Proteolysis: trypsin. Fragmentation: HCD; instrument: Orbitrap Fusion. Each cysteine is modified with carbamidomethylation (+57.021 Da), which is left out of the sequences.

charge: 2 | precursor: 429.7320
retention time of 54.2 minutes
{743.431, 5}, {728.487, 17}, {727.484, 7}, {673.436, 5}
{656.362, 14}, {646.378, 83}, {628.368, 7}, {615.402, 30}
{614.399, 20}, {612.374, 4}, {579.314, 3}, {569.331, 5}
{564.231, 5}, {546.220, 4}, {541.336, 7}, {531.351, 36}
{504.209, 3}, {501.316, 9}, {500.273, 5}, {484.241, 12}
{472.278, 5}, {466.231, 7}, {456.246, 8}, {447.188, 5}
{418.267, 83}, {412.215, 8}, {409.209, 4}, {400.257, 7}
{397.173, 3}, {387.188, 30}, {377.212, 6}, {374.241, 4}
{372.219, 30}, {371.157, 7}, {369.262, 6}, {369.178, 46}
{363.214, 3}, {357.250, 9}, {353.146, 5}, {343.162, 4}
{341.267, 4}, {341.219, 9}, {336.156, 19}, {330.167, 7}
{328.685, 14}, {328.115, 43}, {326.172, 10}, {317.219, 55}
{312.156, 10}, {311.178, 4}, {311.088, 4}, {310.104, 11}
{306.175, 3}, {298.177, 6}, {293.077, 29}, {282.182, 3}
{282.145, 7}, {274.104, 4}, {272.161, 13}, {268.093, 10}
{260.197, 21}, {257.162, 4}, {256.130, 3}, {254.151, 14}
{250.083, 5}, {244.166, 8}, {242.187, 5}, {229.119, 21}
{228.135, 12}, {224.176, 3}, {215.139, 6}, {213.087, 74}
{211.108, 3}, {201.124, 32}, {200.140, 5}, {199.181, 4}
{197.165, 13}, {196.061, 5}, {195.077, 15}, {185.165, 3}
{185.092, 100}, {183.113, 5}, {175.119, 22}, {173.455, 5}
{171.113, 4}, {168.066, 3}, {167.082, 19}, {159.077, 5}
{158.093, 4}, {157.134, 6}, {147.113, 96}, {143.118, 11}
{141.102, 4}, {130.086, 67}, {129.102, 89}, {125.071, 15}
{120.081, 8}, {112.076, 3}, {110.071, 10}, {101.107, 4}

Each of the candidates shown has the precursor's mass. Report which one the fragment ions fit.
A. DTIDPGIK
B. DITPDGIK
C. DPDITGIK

Option C: DPDITGIK.

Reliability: very high, 99%
Peak labels: 147.113 y1, 260.197 y2, 317.219 y3, 418.267 y4, 531.351 y5, 646.378 y6, 743.431 y7, 372.219 y7²⁺, 213.087 b2, 328.115 b3, 129.102 y1-H2O, 130.086 y1-NH3, 242.187 y2-H2O, 400.257 y4-H2O, 201.124 y4-NH3²⁺, 628.368 y6-H2O, 363.214 y7-H2O²⁺, 195.077 b2-H2O, 310.104 b3-H2O, 185.092 a2, 143.118 internal-GI-CO, 159.077 internal-TG, 171.113 internal-GI, 215.139 internal-IT, 229.119 internal-DI, 254.151 internal-ITG-H2O, 272.161 internal-ITG, 312.156 internal-DIT-H2O, 326.172 internal-PDI, 330.167 internal-DIT, 387.188 internal-DITG, 484.241 internal-PDITG, 101.107 Imm-K